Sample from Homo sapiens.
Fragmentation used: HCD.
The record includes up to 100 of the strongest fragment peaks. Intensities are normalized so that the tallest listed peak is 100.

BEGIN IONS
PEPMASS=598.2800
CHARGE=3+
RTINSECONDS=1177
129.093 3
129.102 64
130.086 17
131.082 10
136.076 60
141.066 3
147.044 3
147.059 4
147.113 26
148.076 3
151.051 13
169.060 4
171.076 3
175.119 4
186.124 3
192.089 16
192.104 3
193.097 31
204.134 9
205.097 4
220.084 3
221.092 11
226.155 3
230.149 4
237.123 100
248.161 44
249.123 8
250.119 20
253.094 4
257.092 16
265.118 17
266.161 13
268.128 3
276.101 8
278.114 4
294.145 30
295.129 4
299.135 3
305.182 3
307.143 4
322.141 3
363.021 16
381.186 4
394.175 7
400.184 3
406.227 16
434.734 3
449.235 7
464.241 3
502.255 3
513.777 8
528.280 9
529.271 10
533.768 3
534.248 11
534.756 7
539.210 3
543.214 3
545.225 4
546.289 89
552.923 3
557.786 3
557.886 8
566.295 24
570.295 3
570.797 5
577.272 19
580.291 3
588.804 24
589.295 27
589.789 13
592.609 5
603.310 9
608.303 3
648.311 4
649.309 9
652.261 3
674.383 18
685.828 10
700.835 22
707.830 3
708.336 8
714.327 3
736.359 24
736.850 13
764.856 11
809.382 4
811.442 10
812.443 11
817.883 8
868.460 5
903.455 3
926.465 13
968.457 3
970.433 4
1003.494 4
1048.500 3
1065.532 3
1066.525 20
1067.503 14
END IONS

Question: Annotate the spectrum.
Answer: y1-18 (129.10), y1-17 (130.09), Imm-Y (136.08), y1 (147.11), y2-18 (230.15), y2 (248.16), int(PSN) (299.14), int(N[Deamidated]HK) (381.19), int(PSNT) (400.18), y7^2+ (406.23), y4 (449.24), y5-18 (528.28), y5 (546.29), y10^2+ (570.30), p-17^3+ (592.61), y6 (674.38), y12^2+ (700.84), y7 (811.44), y8 (926.47)

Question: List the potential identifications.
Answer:
- QTYTC[Carbamidomethyl]NVN[Deamidated]HKPSNTK (0.95)

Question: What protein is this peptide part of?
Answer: Immunoglobulin heavy constant gamma 3 (IGHG3, P01860), residues 79 to 93.

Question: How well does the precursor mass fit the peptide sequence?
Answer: From the calculated m/z, 598.2809, an error of -1.6 ppm follows.